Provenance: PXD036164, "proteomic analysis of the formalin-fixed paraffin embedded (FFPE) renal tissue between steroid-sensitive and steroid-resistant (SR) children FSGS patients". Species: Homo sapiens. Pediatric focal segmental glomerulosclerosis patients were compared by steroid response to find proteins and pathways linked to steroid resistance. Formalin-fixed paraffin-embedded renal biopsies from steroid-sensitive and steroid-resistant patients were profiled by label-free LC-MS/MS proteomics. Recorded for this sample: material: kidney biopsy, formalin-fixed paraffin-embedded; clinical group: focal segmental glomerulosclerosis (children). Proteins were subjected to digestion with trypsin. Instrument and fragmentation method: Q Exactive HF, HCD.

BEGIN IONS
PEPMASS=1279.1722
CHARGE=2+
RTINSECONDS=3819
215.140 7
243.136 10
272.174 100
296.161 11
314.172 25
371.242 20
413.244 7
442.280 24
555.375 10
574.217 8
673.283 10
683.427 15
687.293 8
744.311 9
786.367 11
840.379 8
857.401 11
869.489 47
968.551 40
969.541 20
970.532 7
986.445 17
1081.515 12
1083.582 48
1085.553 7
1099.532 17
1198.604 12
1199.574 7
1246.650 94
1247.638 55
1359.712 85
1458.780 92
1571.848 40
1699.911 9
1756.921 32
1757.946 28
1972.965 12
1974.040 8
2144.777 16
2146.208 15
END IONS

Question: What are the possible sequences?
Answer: EIAVGDSEGQIVIYDVGEQIAVPR
Estimated confidence: 0.99

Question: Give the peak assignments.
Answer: 215.14 is a2; 243.14 is b2; 272.17 is y2; 296.16 is b3-H2O; 314.17 is b3; 371.24 is y3; 413.24 is b4; 442.28 is y4; 683.43 is y6; 840.38 is b9-H2O; 869.49 is y8; 968.55 is y9; 986.45 is b10; 1081.52 is b11-H2O; 1083.58 is y10; 1099.53 is b11; 1198.60 is b12; 1246.65 is y11; 1359.71 is y12; 1458.78 is y13

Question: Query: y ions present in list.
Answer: y2, y3, y4, y6, y8, y9, y10, y11, y12 and y13.

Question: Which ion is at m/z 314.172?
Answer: Assignment for m/z 314.172: b3, i.e. the first 3 residues (EIA), charge 1+.